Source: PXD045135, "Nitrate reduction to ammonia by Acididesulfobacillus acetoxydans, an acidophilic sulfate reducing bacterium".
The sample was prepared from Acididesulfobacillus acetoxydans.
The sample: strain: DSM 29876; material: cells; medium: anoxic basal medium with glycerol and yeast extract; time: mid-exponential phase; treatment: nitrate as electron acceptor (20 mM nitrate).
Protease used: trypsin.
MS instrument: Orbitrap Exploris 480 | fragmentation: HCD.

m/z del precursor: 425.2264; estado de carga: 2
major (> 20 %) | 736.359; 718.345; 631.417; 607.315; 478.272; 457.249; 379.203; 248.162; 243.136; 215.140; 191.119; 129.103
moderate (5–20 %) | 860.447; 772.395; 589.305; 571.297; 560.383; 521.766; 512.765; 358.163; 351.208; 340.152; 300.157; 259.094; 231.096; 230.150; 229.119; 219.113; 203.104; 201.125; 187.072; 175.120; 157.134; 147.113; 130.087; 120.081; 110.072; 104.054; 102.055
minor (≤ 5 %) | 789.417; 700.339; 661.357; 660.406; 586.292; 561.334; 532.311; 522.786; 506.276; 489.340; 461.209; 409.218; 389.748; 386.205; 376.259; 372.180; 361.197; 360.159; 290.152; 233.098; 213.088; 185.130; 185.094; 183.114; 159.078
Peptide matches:
#1 IEEVMTK | 99%
Elemental formula: C36H64N8O13S; Calculated mass: 848.4314 Da; Explained intensity: 60%; Bonds covered: 6 of 6; Protein's organism: Acididesulfobacillus acetoxydans; Observed mass: 848.438 Da
Matched peaks: 147.113 y1 | 248.162 y2 | 379.203 y3 | 478.272 y4 | 607.315 y5 | 736.359 y6 | 243.136 b2 | 372.180 b3 | 129.103 y1-H2O | 130.087 y1-NH3 | 230.150 y2-H2O | 589.305 y5-H2O | 718.345 y6-H2O | 215.140 a2 | 233.098 MT internal | 259.094 EE internal | 340.152 EEV-H2O internal | 358.163 EEV internal | 360.159 EVM internal | 461.209 EVMT internal | 102.055 immonium E | 104.054 immonium M
Probable second peptide in the scan: LDALAQEGAKEK (3+), giving 229.119 b2 | 300.157 b3 | 532.311 y5 | 661.357 y6 | 789.417 y7 | 860.447 y8